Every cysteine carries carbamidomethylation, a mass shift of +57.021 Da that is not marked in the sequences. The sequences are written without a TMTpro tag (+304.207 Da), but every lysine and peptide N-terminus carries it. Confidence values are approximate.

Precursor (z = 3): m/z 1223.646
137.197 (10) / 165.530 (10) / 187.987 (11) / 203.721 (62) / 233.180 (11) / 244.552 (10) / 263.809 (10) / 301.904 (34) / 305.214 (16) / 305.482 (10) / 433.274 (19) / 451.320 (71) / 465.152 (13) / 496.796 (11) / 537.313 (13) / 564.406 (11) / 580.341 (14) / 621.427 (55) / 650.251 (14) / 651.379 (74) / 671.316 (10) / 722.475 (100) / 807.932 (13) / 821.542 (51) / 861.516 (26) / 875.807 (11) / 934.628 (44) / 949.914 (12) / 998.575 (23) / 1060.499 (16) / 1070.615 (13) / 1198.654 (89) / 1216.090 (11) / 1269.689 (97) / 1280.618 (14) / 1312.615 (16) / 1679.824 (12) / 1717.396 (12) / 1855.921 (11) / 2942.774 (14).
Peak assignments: 305.214 [whole tag], 433.274 [b1], 451.320 [y1], 564.406 [y2], 580.341 [b2], 621.427 [y3], 650.251 [internal-PEFM[+15.9949]E], 651.379 [b3], 722.475 [y4], 821.542 [y5], 861.516 [b5], 934.628 [y6], 998.575 [b6], 1060.499 [b16-NH3^2], 1198.654 [b8], 1269.689 [b9]
Assignment: QFAPIHAEAPEFM[+15.9949]EMSVEQEILVTGIK [0.50]; QFAPIHAEAPEFMEM[+15.9949]SVEQEILVTGIK [0.50]
Observed mass: 3667.916 Da

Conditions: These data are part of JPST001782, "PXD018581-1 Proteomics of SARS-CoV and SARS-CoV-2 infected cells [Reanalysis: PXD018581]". Samples were multiplexed with TMT labelling, so each run holds several conditions. Recorded for this sample: organism: Homo sapiens; strain: H1299; material: cells. Digestion of the proteins employed trypsin. Recorded on Q Exactive HF-X.